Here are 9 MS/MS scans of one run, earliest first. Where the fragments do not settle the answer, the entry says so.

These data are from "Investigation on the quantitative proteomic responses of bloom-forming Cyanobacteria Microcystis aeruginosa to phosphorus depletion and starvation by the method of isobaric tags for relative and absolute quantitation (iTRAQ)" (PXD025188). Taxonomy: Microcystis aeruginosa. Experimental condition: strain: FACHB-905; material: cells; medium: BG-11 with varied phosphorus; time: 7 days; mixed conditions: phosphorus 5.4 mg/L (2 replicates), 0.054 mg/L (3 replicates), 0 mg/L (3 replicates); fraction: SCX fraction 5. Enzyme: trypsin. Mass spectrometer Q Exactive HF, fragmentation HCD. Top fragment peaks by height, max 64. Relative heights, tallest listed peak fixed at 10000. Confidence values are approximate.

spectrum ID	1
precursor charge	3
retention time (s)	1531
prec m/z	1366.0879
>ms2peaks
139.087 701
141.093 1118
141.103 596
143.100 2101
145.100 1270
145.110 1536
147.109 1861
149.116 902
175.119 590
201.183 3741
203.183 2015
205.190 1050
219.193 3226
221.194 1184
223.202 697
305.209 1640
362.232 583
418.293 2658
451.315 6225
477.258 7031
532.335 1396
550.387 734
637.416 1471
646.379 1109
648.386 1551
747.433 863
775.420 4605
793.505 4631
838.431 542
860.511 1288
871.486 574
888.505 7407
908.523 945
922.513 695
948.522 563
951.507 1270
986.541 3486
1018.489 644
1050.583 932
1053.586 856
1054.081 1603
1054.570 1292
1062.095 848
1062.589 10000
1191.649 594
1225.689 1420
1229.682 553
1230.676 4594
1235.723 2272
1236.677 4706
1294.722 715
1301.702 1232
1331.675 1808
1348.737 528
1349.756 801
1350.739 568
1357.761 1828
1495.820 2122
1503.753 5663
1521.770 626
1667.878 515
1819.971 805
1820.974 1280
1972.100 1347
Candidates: unassigned

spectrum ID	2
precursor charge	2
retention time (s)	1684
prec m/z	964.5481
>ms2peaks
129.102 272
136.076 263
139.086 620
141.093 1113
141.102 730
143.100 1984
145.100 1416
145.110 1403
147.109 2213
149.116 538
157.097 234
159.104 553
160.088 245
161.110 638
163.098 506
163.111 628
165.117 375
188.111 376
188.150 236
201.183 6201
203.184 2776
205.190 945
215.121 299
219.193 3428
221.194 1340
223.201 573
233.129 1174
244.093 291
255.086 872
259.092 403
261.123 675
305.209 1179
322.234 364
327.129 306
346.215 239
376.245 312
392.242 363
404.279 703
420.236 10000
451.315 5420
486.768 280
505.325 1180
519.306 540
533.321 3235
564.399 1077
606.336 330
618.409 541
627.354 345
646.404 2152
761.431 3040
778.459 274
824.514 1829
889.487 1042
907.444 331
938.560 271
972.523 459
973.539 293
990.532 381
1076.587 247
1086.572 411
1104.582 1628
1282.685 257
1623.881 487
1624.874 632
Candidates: unassigned

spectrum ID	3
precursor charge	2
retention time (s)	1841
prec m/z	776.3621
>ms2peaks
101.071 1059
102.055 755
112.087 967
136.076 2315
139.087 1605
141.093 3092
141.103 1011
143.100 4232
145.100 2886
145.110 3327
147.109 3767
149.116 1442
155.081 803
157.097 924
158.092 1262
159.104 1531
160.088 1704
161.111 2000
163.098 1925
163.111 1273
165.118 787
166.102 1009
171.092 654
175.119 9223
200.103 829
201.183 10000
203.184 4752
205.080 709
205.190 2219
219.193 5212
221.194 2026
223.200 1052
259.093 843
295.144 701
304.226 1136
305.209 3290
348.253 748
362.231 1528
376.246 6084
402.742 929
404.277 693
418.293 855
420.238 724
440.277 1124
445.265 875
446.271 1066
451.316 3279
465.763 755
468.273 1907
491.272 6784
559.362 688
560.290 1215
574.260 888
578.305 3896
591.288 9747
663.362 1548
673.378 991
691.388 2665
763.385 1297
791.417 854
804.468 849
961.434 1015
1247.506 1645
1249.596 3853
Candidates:
1. [+304.2054]-YC[+57.0215]AFDGPFDR	weak, 50%
Matched peaks: {"591.288": "y5", "175.119": "y1", "136.076": "immonium Y", "468.273": "b1", "158.092": "y1-NH3", "440.277": "a1", "961.434": "b5", "112.087": "immonium R-NH3", "574.260": "y5-NH3"}

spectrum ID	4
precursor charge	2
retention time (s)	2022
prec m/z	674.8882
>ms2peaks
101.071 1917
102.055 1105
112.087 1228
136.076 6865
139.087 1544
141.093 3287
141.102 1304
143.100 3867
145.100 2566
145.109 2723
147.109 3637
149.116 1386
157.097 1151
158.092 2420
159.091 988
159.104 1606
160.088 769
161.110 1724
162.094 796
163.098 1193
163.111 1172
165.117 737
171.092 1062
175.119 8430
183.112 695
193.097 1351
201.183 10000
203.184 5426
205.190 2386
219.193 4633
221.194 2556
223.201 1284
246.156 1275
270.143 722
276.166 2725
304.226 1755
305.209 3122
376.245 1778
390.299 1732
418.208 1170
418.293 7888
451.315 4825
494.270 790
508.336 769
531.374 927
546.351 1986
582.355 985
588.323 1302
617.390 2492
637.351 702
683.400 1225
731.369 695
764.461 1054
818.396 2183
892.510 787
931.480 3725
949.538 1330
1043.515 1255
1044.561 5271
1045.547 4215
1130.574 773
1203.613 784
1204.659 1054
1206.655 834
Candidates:
1. [+304.2054]-LISALENER	moderate, 75%
Matched peaks: {"175.119": "y1", "418.293": "b1", "931.480": "y8", "305.209": "whole tag", "158.092": "y1-NH3", "818.396": "y7", "390.299": "a1", "112.087": "immonium R-NH3", "418.208": "y3", "102.055": "immonium E", "531.374": "b2", "731.369": "y6"}

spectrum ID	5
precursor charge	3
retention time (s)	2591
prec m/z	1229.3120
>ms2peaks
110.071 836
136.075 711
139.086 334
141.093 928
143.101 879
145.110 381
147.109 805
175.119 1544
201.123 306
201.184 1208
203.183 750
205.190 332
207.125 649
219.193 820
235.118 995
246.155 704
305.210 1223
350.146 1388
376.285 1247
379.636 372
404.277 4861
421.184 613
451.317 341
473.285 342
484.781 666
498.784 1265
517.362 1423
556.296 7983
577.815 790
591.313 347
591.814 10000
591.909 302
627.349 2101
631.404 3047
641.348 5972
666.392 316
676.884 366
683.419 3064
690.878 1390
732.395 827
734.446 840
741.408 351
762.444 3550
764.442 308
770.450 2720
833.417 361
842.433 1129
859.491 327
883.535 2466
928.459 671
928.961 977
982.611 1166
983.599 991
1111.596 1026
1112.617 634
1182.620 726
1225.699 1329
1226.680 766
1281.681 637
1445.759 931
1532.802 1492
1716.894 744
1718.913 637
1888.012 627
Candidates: not identified

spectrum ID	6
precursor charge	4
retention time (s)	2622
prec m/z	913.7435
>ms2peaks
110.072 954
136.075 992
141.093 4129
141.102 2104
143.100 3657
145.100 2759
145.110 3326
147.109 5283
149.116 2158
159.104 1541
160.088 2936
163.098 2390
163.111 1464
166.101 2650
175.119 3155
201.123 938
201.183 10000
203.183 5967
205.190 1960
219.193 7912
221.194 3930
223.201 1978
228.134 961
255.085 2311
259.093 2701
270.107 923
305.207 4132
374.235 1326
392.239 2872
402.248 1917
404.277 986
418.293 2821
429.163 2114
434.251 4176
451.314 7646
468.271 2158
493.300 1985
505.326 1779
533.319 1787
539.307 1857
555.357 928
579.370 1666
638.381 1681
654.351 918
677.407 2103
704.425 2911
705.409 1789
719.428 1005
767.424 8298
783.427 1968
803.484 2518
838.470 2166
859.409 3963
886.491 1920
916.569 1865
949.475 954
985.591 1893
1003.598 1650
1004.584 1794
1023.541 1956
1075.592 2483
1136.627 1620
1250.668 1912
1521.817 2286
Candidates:
1. [+304.2054]-YWLAAGGINPDTDINLIAVPAAQTVANM[+15.9949]K[+304.2054]	strong, 90%
Elemental formula: C150[13C]14H263N41[15N]2O48S
Monoisotopic mass: 3650.9592 Da
Intensity explained: 21%
Matched peaks: {"767.424": "b3", "451.314": "y1", "305.207": "whole tag", "838.470": "b4", "468.271": "b1", "783.427": "y4", "1023.541": "b7", "1250.668": "b9", "1136.627": "b8", "719.428": "y4-CH4SO", "136.075": "immonium Y", "654.351": "b2"}

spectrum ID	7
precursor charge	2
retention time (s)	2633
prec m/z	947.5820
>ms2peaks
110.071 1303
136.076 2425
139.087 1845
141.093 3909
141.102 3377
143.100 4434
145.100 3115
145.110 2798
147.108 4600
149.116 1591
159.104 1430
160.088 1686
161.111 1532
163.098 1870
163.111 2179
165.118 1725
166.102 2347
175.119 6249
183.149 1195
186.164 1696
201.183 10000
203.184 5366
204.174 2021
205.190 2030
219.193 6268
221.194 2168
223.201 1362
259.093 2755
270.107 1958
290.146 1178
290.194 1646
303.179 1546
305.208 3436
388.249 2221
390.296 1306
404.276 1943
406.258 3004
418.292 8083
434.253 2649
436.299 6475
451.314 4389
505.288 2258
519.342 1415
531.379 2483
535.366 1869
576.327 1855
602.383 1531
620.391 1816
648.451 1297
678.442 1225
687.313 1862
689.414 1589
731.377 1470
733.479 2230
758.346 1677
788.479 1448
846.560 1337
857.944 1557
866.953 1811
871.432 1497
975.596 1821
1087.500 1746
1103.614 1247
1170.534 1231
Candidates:
1. [+304.2054]-LIQELSDINIK[+304.2054]	weak, 45%
Matched peaks: {"418.292": "b1", "451.314": "y1", "305.208": "whole tag", "531.379": "b2", "788.479": "b4", "390.296": "a1", "1103.614": "b7", "678.442": "y3"}

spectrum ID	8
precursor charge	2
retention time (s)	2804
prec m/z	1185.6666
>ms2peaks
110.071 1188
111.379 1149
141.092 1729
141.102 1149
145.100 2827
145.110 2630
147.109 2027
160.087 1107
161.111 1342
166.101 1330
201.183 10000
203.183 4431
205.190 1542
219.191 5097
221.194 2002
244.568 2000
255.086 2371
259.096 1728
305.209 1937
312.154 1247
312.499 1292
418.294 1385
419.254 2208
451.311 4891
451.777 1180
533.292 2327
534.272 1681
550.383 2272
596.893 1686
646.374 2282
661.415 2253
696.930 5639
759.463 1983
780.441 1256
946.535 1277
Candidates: unknown

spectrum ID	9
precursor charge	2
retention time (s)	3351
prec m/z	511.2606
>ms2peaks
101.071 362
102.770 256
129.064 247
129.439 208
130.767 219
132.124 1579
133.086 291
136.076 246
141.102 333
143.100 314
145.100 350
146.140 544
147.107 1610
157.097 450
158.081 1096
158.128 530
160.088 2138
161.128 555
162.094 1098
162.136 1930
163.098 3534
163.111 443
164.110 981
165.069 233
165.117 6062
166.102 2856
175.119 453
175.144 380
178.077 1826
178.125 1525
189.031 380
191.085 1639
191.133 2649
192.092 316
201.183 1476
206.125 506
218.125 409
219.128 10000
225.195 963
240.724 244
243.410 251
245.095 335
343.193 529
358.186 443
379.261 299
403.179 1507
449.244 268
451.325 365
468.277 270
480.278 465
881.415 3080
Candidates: none found